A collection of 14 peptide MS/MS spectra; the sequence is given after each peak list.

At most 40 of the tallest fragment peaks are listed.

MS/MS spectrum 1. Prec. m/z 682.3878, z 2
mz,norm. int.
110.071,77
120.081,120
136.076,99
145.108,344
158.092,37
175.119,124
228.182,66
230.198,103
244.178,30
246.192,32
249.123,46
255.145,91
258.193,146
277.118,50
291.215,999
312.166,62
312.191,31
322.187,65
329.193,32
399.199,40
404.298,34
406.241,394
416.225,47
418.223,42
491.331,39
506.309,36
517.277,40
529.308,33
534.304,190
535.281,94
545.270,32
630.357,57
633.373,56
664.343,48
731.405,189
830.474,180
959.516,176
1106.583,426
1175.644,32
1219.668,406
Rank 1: (+144.10)-LFEVTTLSGPR
Confidence: high, 99%
Other candidates: none found
Matched intensity: 50%
Neutral mass: 1362.761 Da
Order taken from the database: G9-P10
Peak assignments: 120.08 [Imm-F], 145.11 [cleaved tag], 158.09 [y1-17], 175.12 [y1], 230.20 [a1], 249.12 [internal-FE-28], 255.15 [y2-17], 258.19 [b1], 277.12 [internal-FE], 312.17 [y3-17], 329.19 [y3], 399.20 [y4-17], 416.23 [y4], 506.31 [a3], 529.31 [y5], 534.30 [b3], 630.36 [y6], 633.37 [b4], 731.41 [y7], 830.47 [y8], 959.52 [y9], 1106.58 [y10]

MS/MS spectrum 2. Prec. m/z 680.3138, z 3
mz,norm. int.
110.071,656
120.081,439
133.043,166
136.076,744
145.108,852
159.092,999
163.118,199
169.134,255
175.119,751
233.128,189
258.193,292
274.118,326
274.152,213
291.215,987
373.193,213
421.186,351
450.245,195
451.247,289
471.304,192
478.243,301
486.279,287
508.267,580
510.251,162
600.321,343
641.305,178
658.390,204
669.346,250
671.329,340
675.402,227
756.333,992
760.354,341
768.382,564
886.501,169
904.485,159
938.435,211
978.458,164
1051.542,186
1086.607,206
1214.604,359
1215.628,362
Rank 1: (+144.10)-EGFYDLSAEDPYGC(+57.02)K(+144.10)
Confidence: high, 99%
Other candidates: none found
Matched intensity: 47%
Neutral mass: 2037.920 Da
Order taken from the database: G2-F3, L6-D10
Peak assignments: 120.08 [Imm-F], 133.04 [Imm-C(cam)], 136.08 [Imm-Y], 145.11 [cleaved tag], 274.15 [b1], 291.22 [y1], 450.25 [a3], 451.25 [y2], 478.24 [b3], 508.27 [y3], 641.31 [b4], 671.33 [y4], 756.33 [b5], 768.38 [y5], 938.44 [b7-18]

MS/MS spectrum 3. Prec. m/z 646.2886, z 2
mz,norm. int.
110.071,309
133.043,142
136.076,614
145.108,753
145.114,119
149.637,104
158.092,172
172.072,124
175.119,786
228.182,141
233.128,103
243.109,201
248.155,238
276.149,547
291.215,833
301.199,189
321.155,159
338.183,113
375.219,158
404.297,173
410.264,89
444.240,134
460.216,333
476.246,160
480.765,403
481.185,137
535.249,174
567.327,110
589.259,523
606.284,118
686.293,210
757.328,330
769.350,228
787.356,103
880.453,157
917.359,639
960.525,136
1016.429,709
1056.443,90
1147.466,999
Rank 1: (+144.10)-MVC(+57.02)ASTC(+57.02)YR
Confidence: high, 99%
Other candidates: none found
Matched intensity: 51%
Neutral mass: 1290.563 Da
Order taken from the database: S5-C7
Peak assignments: 133.04 [Imm-C(cam)], 136.08 [Imm-Y], 145.11 [cleaved tag], 158.09 [y1-17], 175.12 [y1], 248.16 [a1], 276.15 [b1], 321.16 [y2-17], 338.18 [y2], 375.22 [b2], 481.19 [y3-17], 535.25 [b3], 606.28 [b4], 686.29 [y5], 757.33 [y6], 917.36 [y7], 1016.43 [y8]

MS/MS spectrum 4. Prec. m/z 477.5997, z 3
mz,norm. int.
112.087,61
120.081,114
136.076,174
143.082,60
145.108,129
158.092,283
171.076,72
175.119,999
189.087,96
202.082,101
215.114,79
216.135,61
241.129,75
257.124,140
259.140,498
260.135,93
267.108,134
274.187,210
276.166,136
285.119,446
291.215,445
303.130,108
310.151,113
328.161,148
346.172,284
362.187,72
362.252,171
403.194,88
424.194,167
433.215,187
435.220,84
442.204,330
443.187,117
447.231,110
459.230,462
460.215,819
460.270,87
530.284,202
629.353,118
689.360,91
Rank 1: (+144.10)-WQAVLAQTDVR
Confidence: high, 99%
Other candidates: none found
Matched intensity: 26%
Neutral mass: 1429.777 Da
Order taken from the database: W1-A3, A6-D9
Peak assignments: 112.09 [Imm-R-17], 145.11 [cleaved tag], 158.09 [y1-17], 175.12 [y1], 274.19 [y2], 530.28 [b3], 629.35 [b4], 689.36 [y6]

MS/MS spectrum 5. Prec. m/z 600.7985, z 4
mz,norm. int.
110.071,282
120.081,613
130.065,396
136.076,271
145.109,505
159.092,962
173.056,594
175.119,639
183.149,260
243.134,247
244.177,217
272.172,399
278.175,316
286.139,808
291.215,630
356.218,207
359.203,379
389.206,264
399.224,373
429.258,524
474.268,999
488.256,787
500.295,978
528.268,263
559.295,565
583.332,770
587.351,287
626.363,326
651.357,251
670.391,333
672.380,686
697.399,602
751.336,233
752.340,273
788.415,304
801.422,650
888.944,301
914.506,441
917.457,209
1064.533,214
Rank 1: (+144.10)-TLDITWTTMEFEHELHPR
Confidence: fairly high, 90%
Other candidates: none found
Matched intensity: 33%
Neutral mass: 2399.165 Da
Order taken from the database: T1-D3, T5-E10, E14-H16
Peak assignments: 110.07 [Imm-H], 120.08 [Imm-F], 145.11 [cleaved tag], 159.09 [Imm-W], 175.12 [y1], 272.17 [y2], 474.27 [b3], 587.35 [b4], 651.36 [y5], 670.39 [b5-18], 788.42 [y6], 917.46 [y7], 1064.53 [y8]

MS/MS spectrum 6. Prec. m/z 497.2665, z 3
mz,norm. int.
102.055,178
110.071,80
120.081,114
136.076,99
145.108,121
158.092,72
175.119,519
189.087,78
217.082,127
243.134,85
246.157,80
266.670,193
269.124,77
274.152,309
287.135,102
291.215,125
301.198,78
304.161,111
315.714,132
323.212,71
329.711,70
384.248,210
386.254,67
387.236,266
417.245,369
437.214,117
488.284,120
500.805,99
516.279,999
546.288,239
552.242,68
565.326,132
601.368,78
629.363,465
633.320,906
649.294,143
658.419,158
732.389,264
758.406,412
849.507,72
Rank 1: (+144.10)-EIELEVSEIER
Confidence: high, 99%
Other candidates: none found
Matched intensity: 74%
Neutral mass: 1488.778 Da
Order taken from the database: none
Peak assignments: 102.06 [Imm-E], 145.11 [cleaved tag], 158.09 [y1-17], 175.12 [y1], 189.09 [internal-SE-28], 217.08 [internal-SE], 243.13 [internal-IE], 246.16 [a1], 274.15 [b1], 287.14 [y2-17], 304.16 [y2], 387.24 [b2], 417.25 [y3], 488.28 [a3], 516.28 [b3], 546.29 [y4], 601.37 [a4], 629.36 [b4], 633.32 [y5], 732.39 [y6], 758.41 [b5]

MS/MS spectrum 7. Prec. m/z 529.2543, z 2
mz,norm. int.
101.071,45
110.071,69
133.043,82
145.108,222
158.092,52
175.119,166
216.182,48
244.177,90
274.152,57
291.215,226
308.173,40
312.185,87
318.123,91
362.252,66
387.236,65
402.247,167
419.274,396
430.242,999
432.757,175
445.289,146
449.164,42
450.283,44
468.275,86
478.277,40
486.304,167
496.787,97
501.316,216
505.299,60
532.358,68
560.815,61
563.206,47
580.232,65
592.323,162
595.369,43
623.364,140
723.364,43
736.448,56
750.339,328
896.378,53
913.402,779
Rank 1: (+144.10)-YGLNMC(+57.02)R
Confidence: high, 99%
Other candidates: none found
Matched intensity: 24%
Neutral mass: 1056.494 Da
Order taken from the database: G2-L3
Peak assignments: 133.04 [Imm-C(cam)], 145.11 [cleaved tag], 158.09 [y1-17], 175.12 [y1], 308.17 [b1], 318.12 [y2-17], 449.16 [y3-17], 450.28 [a3], 478.28 [b3], 563.21 [y4-17], 580.23 [y4], 592.32 [b4], 723.36 [b5], 750.34 [y6]

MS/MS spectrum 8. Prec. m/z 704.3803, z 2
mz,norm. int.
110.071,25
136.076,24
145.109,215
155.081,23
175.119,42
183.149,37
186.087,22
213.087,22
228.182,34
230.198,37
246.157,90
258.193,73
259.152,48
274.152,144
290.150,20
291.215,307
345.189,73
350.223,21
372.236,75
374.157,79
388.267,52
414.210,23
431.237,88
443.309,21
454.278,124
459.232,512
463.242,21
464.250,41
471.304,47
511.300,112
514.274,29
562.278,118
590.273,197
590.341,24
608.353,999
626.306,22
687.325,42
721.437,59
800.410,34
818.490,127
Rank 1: (+144.10)-EANMPLPGYK(+144.10)
Confidence: high, 99%
Other candidates: none found
Matched intensity: 81%
Neutral mass: 1406.746 Da
Order taken from the database: none
Peak assignments: 136.08 [Imm-Y], 145.11 [cleaved tag], 155.08 [internal-PG], 186.09 [internal-AN], 246.16 [a1], 274.15 [b1], 291.22 [y1], 345.19 [b2], 431.24 [a3], 454.28 [y2], 459.23 [b3], 511.30 [y3], 562.28 [a4], 590.27 [b4], 590.34 [y4-18], 608.35 [y4], 687.33 [b5], 721.44 [y5], 800.41 [b6], 818.49 [y6]

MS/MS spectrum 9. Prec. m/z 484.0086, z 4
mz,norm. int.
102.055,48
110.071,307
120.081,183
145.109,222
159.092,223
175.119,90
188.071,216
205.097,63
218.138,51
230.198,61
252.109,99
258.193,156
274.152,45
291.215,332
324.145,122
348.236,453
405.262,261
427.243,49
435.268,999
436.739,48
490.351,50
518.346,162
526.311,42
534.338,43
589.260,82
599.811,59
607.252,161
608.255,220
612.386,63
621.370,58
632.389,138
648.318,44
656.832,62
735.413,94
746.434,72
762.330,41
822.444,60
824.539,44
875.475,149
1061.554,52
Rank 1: (+144.10)-IFINNEWHNSVSGK(+144.10)
Confidence: high, 99%
Other candidates: none found
Matched intensity: 79%
Neutral mass: 1932.005 Da
Order taken from the database: none
Peak assignments: 102.06 [Imm-E], 110.07 [Imm-H], 120.08 [Imm-F], 145.11 [cleaved tag], 159.09 [Imm-W], 218.14 [y3^2], 230.20 [a1], 252.11 [internal-HN], 258.19 [b1], 291.22 [y1], 324.15 [internal-WH], 348.24 [y2], 405.26 [b2], 435.27 [y3], 436.74 [y7^2], 490.35 [a3], 518.35 [b3], 534.34 [y4], 599.81 [b8^2], 621.37 [y5], 632.39 [b4], 648.32 [b9-17^2], 656.83 [b9^2], 735.41 [y6], 746.43 [b5], 875.48 [b6], 1061.55 [b7]

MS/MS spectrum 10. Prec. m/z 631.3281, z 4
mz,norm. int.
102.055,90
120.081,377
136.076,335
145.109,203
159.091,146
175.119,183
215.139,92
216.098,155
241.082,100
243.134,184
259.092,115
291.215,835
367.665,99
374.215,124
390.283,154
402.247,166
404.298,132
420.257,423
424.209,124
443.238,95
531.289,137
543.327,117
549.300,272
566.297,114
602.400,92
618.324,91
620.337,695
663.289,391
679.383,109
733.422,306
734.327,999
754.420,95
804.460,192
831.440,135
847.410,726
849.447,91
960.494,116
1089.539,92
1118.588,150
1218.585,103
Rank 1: (+144.10)-SAAC(+57.02)EALLEEIATNTAIAEEK(+144.10)
Confidence: high, 99%
Other candidates: none found
Matched intensity: 71%
Neutral mass: 2521.283 Da
Order taken from the database: S1-A3, C4-E5, I11-T15
Peak assignments: 102.06 [Imm-E], 145.11 [cleaved tag], 215.14 [internal-LE-28], 216.10 [internal-TN], 241.08 [internal-EE-18], 243.13 [internal-LE], 259.09 [internal-EE], 291.22 [y1], 374.22 [b3], 402.25 [y2-18], 420.26 [y2], 531.29 [y3-18], 549.30 [y3], 620.34 [y4], 663.29 [b5], 733.42 [y5], 734.33 [b6], 804.46 [y6], 847.41 [b7], 960.49 [b8], 1089.54 [b9], 1218.59 [b10]

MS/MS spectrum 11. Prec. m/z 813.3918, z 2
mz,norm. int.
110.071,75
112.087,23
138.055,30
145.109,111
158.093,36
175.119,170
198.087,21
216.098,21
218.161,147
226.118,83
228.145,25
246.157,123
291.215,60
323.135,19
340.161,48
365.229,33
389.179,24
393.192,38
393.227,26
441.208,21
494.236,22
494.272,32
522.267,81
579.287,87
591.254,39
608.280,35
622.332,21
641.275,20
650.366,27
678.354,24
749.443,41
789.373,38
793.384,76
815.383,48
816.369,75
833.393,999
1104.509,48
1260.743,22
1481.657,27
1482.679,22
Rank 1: (+144.10)-TFEGVDPQNTSMR
Confidence: high, 99%
Other candidates: none found
Matched intensity: 85%
Neutral mass: 1624.769 Da
Order taken from the database: P7-Q8, S11-M12
Peak assignments: 112.09 [Imm-R-17], 145.11 [cleaved tag], 158.09 [y1-17], 175.12 [y1], 198.09 [internal-NT-18], 216.10 [internal-NT], 218.16 [a1], 226.12 [internal-PQ], 246.16 [b1], 340.16 [internal-PQN], 365.23 [a2], 393.19 [y3], 393.23 [b2], 441.21 [internal-PQNT], 494.24 [y4], 494.27 [a3], 522.27 [b3], 579.29 [b4], 591.25 [y5-17], 608.28 [y5], 650.37 [a5], 678.35 [b5], 793.38 [b6], 815.38 [y7-18], 816.37 [y7-17], 833.39 [y7], 1104.51 [y10]

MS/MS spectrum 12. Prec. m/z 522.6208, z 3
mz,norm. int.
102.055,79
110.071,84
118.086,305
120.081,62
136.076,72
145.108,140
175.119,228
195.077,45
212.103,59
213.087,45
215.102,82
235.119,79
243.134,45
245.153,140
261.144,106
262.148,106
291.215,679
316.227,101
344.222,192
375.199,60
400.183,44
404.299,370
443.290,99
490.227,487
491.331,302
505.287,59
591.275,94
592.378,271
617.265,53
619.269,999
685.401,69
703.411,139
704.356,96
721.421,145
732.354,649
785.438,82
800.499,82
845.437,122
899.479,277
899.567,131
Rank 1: (+144.10)-TEDELLETSLK(+144.10)
Confidence: high, 99%
Other candidates: none found
Matched intensity: 64%
Neutral mass: 1564.841 Da
Order taken from the database: T1-E2
Peak assignments: 102.06 [Imm-E], 145.11 [cleaved tag], 243.13 [internal-EL], 291.22 [y1], 375.20 [b2], 404.30 [y2], 490.23 [b3], 491.33 [y3], 591.28 [a4], 592.38 [y4], 619.27 [b4], 703.41 [y5-18], 704.36 [a5], 721.42 [y5], 732.35 [b5], 845.44 [b6]

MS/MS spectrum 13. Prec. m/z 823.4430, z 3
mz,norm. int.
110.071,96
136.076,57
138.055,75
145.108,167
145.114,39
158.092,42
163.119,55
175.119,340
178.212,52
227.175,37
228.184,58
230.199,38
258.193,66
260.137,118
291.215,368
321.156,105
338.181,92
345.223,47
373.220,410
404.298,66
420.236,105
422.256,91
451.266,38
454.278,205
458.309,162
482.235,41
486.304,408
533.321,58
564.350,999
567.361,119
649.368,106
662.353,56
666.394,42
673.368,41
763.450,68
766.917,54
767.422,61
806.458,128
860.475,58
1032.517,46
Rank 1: (+144.10)-K(+144.10)GAAEDGDK(+144.10)LDIGNTEMK(+144.10)
Confidence: fairly high, 90%
Other candidates: none found
Matched intensity: 24%
Neutral mass: 2467.307 Da
Order taken from the database: K1-E5, G7-D8, K9-D11, I12-E16
Peak assignments: 145.11 [cleaved tag], 291.22 [y1], 373.22 [b5^2], 422.26 [y2], 766.92 [b11^2], 767.42 [y11-18^2], 860.48 [b6], 1032.52 [b8]

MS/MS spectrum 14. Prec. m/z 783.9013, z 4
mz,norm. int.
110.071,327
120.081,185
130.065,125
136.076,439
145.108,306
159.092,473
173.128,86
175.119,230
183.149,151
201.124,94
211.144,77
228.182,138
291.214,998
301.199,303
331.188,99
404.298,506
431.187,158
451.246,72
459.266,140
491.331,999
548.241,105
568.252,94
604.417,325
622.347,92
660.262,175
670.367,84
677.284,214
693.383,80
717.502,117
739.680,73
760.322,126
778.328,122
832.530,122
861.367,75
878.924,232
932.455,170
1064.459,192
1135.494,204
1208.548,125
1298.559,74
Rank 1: (+144.10)-WGC(+57.02)ETTGQAYWK(+144.10)PSSSWDLISLK(+144.10)
Confidence: high, 99%
Other candidates: none found
Matched intensity: 73%
Neutral mass: 3131.576 Da
Order taken from the database: G2-C3, T6-Q8, W11-K12, P13-W17
Peak assignments: 136.08 [Imm-Y], 145.11 [cleaved tag], 159.09 [Imm-W], 173.13 [internal-IS-28], 201.12 [internal-IS], 291.21 [y1], 331.19 [b1], 404.30 [y2], 491.33 [y3], 548.24 [b3], 604.42 [y4], 622.35 [internal-YWK(+144.10)], 660.26 [internal-PSSSWD], 677.28 [b4], 693.38 [internal-AYWK(+144.10)], 717.50 [y5], 760.32 [b5-18], 778.33 [b5], 832.53 [y6], 861.37 [b6-18], 878.92 [b12^2], 1064.46 [b8], 1135.49 [b9], 1208.55 [b18^2], 1298.56 [b10]

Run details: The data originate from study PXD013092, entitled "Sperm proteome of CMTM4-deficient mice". Organism: Mus musculus. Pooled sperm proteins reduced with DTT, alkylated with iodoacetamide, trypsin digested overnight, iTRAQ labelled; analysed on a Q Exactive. Recorded for this sample: material: sperm; itraq mix: Cmtm4 knockout and wild type. Enzyme: trypsin. The peptides were measured on Q Exactive.